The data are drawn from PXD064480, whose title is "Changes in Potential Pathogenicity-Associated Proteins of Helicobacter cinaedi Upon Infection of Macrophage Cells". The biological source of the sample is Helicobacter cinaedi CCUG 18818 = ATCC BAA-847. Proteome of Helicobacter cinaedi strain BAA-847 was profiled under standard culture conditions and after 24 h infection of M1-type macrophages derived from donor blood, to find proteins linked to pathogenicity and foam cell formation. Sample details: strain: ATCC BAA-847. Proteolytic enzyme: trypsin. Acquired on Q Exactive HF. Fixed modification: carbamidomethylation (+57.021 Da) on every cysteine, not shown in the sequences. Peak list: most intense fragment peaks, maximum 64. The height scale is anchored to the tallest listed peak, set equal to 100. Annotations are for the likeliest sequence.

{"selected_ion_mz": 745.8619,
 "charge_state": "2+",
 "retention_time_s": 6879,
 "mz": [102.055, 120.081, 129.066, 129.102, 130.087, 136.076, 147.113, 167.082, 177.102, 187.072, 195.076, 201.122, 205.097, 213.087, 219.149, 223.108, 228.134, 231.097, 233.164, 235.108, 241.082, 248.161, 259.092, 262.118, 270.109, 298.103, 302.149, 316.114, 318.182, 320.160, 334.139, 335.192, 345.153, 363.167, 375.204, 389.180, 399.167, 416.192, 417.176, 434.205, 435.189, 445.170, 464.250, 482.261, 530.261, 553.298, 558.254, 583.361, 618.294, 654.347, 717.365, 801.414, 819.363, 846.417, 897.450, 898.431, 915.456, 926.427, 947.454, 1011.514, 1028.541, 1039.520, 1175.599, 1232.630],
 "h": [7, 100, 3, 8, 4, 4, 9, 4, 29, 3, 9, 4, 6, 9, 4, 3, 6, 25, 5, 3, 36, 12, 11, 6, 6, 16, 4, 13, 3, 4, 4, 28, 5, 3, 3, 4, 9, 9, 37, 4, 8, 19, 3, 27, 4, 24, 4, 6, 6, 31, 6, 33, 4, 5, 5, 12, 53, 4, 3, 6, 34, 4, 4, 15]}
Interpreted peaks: a1 = 102.055, imm(F) = 120.081, y1-H2O = 129.102, y1-NH3 = 130.087, y1 = 147.113, internal GF-CO = 177.102, internal EG = 187.072, internal GF = 205.097, internal LN = 228.134, a2 = 231.097, internal FS = 235.108, b2-H2O = 241.082, y2 = 248.161, b2 = 259.092, internal NF = 262.118, b3-H2O = 298.103, internal FTA-H2O = 302.149, b3 = 316.114, internal GFL = 318.182, internal FTA = 320.160, internal EGF = 334.139, y3 = 335.192, internal NFT-H2O = 345.153, internal NFT = 363.167, internal FLN = 375.204, internal NFTA = 434.205, b4-H2O = 445.170, y4-H2O = 464.250, y4 = 482.261, y5 = 553.298, b5-H2O = 558.254, y6 = 654.347, y7 = 801.414, b7-H2O = 819.363, y8-H2O = 897.450, y8-NH3 = 898.431, y8 = 915.456, y9-NH3 = 1011.514, y9 = 1028.541, y10 = 1175.599, y11 = 1232.630
Interpretation: EEGFLNFTAFSTK (high, 99%)
Calculated monoisotopic mass: 1489.7089 Da; Error: +0.2 ppm; Matched intensity: 80%; Bonds covered: 11 of 12; Source protein: DNA primase small subunit (HCCG_01448, A0ABN0BBF8); Neutral mass: 1489.709 Da; Order not shown by the fragments: none